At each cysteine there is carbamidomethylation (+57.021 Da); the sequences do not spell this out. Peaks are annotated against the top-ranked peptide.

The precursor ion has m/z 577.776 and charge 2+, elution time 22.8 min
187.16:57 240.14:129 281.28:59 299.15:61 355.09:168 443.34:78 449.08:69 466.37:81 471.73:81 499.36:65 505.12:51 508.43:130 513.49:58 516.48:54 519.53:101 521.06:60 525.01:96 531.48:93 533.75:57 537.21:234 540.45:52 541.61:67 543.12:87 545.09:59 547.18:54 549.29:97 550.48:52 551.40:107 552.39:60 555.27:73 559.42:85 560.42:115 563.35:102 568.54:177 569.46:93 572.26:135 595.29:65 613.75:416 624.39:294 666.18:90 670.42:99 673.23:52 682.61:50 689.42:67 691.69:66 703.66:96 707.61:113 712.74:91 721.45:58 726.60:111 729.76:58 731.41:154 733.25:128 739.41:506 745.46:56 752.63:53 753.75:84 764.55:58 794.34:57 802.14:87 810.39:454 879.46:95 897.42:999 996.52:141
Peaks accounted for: y4 466.37, y5 537.21, y6 624.39, y7 739.41, y8 810.39, y9 897.42, y10 996.52, y11++ 549.29, b8 689.42, y7-H2O 721.45, y9-H2O 879.46, b3-H2O 240.14
Ranking:
#1 GTVSADSAYAGR | 0.99
Modified residues: none | Formula: C47H75N15O19 | Theoretical neutral mass: 1153.5364 Da | Backbone bonds with an ion: 8 of 11 | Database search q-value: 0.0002 | Order not fixed by the main ion series: Y9-R12

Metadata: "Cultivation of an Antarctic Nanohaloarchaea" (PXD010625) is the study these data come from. Recorded for this sample: run type: fraction series; organism: Candidatus Nanohaloarchaeum antarcticus with Halorubrum lacusprofundi (enrichment co-culture); material: cells (whole cell protein extract); extract: SDS-PAGE gel slice, in-gel trypsin digest; fraction: gel slice 52-95 kDa. Digestion: trypsin. The instrument was Orbitrap Fusion Lumos. Fragment m/z values are accurate only to about 0.5.